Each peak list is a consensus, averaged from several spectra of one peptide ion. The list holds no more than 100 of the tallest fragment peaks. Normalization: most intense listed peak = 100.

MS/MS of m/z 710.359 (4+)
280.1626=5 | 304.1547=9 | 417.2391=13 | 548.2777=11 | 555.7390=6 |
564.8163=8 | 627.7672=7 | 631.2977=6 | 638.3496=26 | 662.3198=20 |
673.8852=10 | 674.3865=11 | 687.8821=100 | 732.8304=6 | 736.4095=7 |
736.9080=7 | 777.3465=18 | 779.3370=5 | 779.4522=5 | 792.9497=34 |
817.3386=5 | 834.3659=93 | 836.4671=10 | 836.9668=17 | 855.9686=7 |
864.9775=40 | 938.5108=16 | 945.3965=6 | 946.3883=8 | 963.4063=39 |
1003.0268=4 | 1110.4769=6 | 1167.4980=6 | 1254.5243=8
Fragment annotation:
y2 +ER	304.1547
y3 +I	417.2391
y4 +M	548.2777
y5 +N	662.3198
y6 +D	777.3465
y7 +G	834.3659
y8 +E	963.4063
y9 +F	1110.4769
y9^2	555.7390
y10 +G	1167.4980
y11 +S	1254.5243
y11^2	627.7672
y13^2 +PI	732.8304
b10^2	564.8163
b11^2 +F	638.3496
b12^2 +V	687.8821
b13^2 +P	736.4095
b14^2 +I	792.9497
b15^2 +S	836.4671
b16^2 +G	864.9775
b17^2 +F	938.5108
b18^2 +E	1003.0268
y7-17	817.3386
y8-18	945.3965
y8-17	946.3883
b16-18^2	855.9686
PISGFE internal	631.2977
b13^2 M+1	736.9080
b15^2 M+1	836.9668
Candidates, best first:
1. (ac)-KVGYNPDKIAFVPISGFEGDNMIER, favoured
2. KVGYNPDK(ac)IAFVPISGFEGDNMIER, outside chance
3. K(ac)VGYNPDKIAFVPISGFEGDNMIER, outside chance

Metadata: The specimen is from Zea mays. Note that fragmentation was by CID.